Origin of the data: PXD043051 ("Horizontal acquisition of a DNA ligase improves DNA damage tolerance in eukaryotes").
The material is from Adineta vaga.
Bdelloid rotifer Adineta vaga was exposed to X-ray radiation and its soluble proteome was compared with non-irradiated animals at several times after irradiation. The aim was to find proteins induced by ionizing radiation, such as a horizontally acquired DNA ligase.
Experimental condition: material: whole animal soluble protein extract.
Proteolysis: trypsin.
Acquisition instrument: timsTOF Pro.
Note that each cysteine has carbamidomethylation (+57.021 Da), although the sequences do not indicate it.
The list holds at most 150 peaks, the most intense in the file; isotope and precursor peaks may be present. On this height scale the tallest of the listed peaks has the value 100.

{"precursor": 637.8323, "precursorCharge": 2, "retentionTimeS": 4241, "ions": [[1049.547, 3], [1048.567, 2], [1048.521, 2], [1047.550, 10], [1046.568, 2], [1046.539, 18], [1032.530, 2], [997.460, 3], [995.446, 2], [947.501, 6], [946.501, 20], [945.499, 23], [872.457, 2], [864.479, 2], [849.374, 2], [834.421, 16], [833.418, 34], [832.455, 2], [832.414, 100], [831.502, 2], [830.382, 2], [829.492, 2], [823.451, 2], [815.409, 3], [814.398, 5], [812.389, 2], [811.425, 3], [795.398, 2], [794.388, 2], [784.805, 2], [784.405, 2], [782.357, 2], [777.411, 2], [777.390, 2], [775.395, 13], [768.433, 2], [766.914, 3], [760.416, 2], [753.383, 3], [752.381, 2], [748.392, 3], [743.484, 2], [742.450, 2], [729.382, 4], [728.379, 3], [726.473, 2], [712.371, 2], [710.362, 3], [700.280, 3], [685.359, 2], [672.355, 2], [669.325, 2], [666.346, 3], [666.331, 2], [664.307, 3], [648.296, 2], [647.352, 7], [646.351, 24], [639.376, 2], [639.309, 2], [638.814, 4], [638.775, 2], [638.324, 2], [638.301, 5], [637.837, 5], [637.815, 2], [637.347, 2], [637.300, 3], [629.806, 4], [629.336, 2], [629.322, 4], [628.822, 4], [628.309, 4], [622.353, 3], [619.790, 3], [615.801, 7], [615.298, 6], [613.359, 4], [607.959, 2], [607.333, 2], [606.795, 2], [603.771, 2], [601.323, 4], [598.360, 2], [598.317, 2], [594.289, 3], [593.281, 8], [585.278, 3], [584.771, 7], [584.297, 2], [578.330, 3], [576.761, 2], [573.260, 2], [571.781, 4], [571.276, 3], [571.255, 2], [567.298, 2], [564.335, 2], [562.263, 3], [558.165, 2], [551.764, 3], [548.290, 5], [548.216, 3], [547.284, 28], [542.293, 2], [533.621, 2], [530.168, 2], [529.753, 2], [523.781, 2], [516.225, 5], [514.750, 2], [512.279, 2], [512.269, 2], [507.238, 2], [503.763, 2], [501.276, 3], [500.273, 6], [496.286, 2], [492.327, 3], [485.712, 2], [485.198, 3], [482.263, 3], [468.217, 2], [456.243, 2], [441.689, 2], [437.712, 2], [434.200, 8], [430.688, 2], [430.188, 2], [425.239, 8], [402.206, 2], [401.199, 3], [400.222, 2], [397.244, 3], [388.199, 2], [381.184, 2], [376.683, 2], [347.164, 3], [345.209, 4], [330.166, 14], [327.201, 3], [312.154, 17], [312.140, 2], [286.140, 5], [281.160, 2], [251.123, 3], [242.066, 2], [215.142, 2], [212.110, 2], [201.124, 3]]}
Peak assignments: 201.124 (a2); 286.140 (int(GEV)); 312.154 (b3-H2O); 330.166 (b3); 347.164 (y3); 388.199 (y7^2+); 425.239 (b4-H2O); 434.200 (y4); 482.263 (b5-H2O); 500.273 (b5); 501.276 (b5 iso1); 523.781 (y10^2+); 547.284 (y5); 548.290 (y5 iso1); 601.323 (a6); 628.822 (precursor-H2O^2+); 629.322 (b6); 637.837 (precursor^2+); 646.351 (y6); 647.352 (y6 iso1); 710.362 (b7-H2O); 728.379 (b7); 775.395 (y7); 814.398 (y8-H2O); 823.451 (b8-H2O); 832.414 (y8); 833.418 (y8 iso1); 834.421 (y8 iso2); 945.499 (y9); 946.501 (y9 iso1); 947.501 (y9 iso2); 1046.539 (y10); 1047.550 (y10 iso1)
Matches:
#1 DLTLGEVLSGDR: 99%
Elemental formula: C53H91N15O21 | Theoretical neutral mass: 1273.6514 Da | Neutral mass: 1273.650 Da | Residues whose order the peaks leave open: D1-L2, G10-R12